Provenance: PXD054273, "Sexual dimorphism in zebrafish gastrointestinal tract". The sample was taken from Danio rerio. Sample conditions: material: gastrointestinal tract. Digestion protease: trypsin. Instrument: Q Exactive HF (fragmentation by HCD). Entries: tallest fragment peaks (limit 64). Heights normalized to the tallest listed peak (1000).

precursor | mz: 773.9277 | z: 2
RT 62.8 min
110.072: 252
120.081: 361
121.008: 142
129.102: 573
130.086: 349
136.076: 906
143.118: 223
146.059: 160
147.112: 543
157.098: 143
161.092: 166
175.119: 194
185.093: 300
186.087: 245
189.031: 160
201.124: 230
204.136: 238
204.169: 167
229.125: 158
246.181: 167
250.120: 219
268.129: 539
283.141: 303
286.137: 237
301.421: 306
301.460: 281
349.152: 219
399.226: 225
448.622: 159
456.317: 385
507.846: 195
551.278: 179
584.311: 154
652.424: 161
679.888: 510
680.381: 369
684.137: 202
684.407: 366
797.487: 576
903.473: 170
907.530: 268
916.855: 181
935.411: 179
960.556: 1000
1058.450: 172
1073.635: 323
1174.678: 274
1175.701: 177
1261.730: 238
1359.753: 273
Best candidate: STPSTLYLNNPLVK (confident, 99%)
Chemical formula: C70H115N17O22
Theoretical neutral mass: 1545.8403 Da
Error: +0.4 ppm
Explained intensity: 54%
Cleavages seen: 10 of 13
Source protein: Carboxypeptidase (ctsa, Q6PHJ3)
Residues the ladder does not order: S1-T2, P11-L12
Ion assignments:
m/z 147.112: y1
m/z 246.181: y2
m/z 456.317: y4
m/z 684.407: y6
m/z 797.487: y7
m/z 960.556: y8
m/z 1073.635: y9
m/z 1174.678: y10
m/z 1261.730: y11
m/z 679.888: y12 2+
m/z 286.137: b3
m/z 129.102: y1-H2O
m/z 130.086: y1-NH3
m/z 268.129: b3-H2O
m/z 161.092: a2
m/z 157.098: internal PS-CO
m/z 185.093: internal PS
m/z 399.226: internal PSTL
m/z 136.076: Y immonium